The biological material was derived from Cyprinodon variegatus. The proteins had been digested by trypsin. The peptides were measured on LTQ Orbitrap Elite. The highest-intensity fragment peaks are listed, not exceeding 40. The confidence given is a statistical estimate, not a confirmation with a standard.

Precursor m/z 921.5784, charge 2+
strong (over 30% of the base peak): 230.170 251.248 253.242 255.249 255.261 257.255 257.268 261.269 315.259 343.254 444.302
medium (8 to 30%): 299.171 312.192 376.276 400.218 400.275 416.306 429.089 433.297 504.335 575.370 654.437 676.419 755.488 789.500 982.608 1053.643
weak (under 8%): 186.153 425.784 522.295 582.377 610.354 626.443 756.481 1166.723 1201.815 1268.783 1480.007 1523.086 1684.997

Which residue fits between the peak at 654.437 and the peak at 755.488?
With a residue mass of 101.048, threonine (T) matches the gap of 101.051.

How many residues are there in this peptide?
14 residues long.

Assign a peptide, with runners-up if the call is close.
#1 (tmt)-LTPITLNAITAAGK(tmt) | confident, 99%

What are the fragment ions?
intact tag at 230.17, b1+ at 343.25, b2+ at 444.30, a1+ at 315.26, y5+ at 676.42, y2+ at 433.30, y4+ at 575.37, internal-TPI at 312.19, y3+ at 504.34, b5+ at 755.49, b4+ at 654.44, y1+ at 376.28, y6+ at 789.50, b7+ at 982.61, b8+ at 1053.64, a2+ at 416.31, internal-LNA at 299.17, internal-TLNA at 400.22, internal-PITLNA at 610.35, b9+ at 1166.72, a4+ at 626.44

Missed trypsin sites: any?
Zero missed sites.

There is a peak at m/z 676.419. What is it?
The identity of the m/z 676.419 peak is y5+: the last 5 residues (TAAGK), charge 1+.

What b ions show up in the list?
b1, b2, b4, b5, b7, b8 and b9.

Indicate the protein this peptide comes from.
Electron transfer flavoprotein subunit alpha (A0A3Q2D5N0), residues 75 to 88.